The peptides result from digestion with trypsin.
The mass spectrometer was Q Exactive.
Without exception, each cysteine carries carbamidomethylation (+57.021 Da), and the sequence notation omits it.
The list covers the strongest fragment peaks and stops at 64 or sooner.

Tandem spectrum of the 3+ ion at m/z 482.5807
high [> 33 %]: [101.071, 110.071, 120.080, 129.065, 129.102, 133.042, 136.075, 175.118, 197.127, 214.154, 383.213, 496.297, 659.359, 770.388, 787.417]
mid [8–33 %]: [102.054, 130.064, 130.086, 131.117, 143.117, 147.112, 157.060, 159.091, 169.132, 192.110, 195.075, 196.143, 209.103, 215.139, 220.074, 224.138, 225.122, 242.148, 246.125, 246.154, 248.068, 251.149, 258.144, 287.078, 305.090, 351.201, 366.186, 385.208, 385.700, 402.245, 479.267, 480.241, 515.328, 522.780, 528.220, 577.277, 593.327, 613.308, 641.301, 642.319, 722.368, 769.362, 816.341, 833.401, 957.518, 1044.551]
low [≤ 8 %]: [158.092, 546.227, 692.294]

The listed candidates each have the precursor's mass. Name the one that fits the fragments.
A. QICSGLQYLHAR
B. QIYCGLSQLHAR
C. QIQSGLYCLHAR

Result: A, QICSGLQYLHAR.

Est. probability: 0.99
Peak assignments: 101.071: a1, 110.071: imm H, 133.042: imm C(cam), 136.075: imm Y, 158.092: y1-NH3, 175.118: y1, 192.110: y3^2, 209.103: int. HA, 214.154: a2, 220.074: int. CS-CO, 224.138: b2-H2O, 225.122: b2-NH3, 242.148: b2, 246.154: y2, 248.068: int. CS, 251.149: int. LH, 258.144: int. SGL, 287.078: int. CSG-H2O, 305.090: int. CSG, 366.186: y3-NH3, 383.213: y3, 385.700: y6-NH3^2, 479.267: y8^2, 496.297: y4, 522.780: y9^2, 528.220: b5-H2O, 546.227: b5, 641.301: b6-H2O, 659.359: y5, 769.362: b7-H2O, 770.388: y6-NH3, 787.417: y6, 957.518: y8, 1044.551: y9